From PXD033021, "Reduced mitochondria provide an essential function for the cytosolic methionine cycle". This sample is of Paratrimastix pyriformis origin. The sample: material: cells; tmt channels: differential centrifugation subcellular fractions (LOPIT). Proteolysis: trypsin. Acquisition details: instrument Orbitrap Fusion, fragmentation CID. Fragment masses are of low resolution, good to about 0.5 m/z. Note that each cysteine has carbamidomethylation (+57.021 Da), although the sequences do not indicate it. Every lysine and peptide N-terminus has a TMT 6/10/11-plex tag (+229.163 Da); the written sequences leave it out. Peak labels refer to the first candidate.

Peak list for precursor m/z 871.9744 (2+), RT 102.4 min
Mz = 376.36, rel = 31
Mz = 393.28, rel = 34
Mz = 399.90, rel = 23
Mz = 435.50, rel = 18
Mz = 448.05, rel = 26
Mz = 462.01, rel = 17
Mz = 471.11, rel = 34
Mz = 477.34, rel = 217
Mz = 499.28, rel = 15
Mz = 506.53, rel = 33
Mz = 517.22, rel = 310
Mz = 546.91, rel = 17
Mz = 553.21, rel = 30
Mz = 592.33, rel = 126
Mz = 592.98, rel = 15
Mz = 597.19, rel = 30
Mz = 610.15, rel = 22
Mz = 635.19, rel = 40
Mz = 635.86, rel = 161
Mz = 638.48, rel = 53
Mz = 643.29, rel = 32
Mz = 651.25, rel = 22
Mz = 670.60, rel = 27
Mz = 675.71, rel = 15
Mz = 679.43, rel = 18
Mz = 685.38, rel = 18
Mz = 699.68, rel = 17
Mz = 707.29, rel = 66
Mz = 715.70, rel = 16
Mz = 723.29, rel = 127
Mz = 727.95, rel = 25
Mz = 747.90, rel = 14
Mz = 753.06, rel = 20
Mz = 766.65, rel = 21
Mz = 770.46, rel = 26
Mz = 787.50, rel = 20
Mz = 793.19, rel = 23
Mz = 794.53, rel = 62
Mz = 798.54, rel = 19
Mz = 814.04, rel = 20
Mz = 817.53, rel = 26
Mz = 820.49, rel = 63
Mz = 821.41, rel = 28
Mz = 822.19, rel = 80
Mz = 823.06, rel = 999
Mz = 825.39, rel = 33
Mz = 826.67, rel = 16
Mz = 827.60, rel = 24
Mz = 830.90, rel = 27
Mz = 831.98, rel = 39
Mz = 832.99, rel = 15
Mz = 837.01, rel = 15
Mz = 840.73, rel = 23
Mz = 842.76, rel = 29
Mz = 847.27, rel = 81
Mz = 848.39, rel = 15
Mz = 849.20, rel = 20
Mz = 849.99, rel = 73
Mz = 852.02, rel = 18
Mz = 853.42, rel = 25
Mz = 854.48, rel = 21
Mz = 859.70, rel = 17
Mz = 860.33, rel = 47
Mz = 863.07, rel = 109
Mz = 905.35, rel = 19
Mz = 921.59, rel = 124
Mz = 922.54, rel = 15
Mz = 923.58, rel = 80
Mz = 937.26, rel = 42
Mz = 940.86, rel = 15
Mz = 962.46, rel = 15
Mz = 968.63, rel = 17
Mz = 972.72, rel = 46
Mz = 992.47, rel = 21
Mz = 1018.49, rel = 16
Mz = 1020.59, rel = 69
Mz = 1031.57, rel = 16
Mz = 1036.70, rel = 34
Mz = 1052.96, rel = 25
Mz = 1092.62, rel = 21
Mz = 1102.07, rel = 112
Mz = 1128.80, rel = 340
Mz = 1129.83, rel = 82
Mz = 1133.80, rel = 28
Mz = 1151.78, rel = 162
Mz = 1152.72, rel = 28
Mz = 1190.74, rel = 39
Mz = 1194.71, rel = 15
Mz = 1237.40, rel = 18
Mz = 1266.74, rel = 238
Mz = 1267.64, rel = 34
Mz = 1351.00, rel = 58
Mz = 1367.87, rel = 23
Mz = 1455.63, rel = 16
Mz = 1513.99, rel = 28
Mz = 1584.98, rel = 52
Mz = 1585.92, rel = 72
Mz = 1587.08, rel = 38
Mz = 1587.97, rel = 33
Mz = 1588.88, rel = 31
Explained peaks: {"y1": 376.36, "b1": 393.28, "y2": 477.34, "b2": 553.21, "y3 or b3-H2O": 592.33, "y4": 707.29, "b4": 723.29, "y5": 820.49, "y5 isotope": 821.41, "b5": 822.19, "precursor-H2O++": 863.07, "y6": 921.59, "y6 isotope": 922.54, "b6": 923.58, "y7": 1020.59, "b7": 1036.70, "b8": 1151.78, "b8 isotope": 1152.72, "y9": 1190.74, "b9": 1266.74, "b9 isotope": 1267.64, "b10": 1367.87}
Proposed peptide: YCGLVTIDDTK
Conf.: confident
Competing matches: n/a
Chemical formula: C71[13C]8H129N15[15N]2O24S
Mass error: +0.9 ppm
From protein: Lipocalin (PAPYR_2968, A0ABQ8UNI5)
Organism: Paratrimastix pyriformis
Residues whose order the peaks leave open: G3-L4